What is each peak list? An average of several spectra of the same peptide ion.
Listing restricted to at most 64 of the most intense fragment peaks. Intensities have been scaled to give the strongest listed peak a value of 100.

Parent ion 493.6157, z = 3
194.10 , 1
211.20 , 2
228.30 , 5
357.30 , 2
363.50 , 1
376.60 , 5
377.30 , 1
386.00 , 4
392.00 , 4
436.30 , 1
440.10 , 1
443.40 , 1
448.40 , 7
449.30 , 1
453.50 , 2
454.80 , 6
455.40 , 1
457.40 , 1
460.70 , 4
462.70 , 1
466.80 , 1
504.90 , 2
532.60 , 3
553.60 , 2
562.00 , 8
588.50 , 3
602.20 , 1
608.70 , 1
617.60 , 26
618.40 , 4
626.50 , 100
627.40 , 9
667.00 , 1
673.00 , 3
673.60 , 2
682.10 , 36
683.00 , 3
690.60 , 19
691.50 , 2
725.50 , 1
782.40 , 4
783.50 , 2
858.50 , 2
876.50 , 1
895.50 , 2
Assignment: VQENLIGHLVTQK
How sure: confident
Modified residues: none
Molecular formula: C65H111N19O20
Monoisotopic mass: 1477.8253 Da
Source protein: Protein Syd (syd, P0A8U0)
Position in protein: 112-124
Order taken from the database: N4-L5, G7-H8, L9-K13
Assignments:
194.10 , 1 (?)
211.20 , 2 (b2-NH3)
228.30 , 5 (b2)
357.30 , 2 (?)
363.50 , 1 (?)
376.60 , 5 (?)
377.30 , 1 (?)
386.00 , 4 (?)
392.00 , 4 (y7++)
436.30 , 1 (?)
440.10 , 1 (?)
443.40 , 1 (?)
448.40 , 7 (y8++)
449.30 , 1 (?)
453.50 , 2 (?)
454.80 , 6 (?)
455.40 , 1 (?)
457.40 , 1 (?)
460.70 , 4 (y12+++)
462.70 , 1 (?)
466.80 , 1 (?)
504.90 , 2 (?)
532.60 , 3 (?)
553.60 , 2 (?)
562.00 , 8 (y10++)
588.50 , 3 (y5)
602.20 , 1 (?)
608.70 , 1 (?)
617.60 , 26 (y11-H2O++)
618.40 , 4 (?)
626.50 , 100 (y11++)
627.40 , 9 (?)
667.00 , 1 (?)
673.00 , 3 (?)
673.60 , 2 (?)
682.10 , 36 (?)
683.00 , 3 (?)
690.60 , 19 (y12++)
691.50 , 2 (?)
725.50 , 1 (?)
782.40 , 4 (y7)
783.50 , 2 (y7 13C)
858.50 , 2 (?)
876.50 , 1 (?)
895.50 , 2 (?)

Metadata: The sample analysed here came from Escherichia coli. Fragmented by CID. The fragment scans are low resolution (about ±0.5 m/z).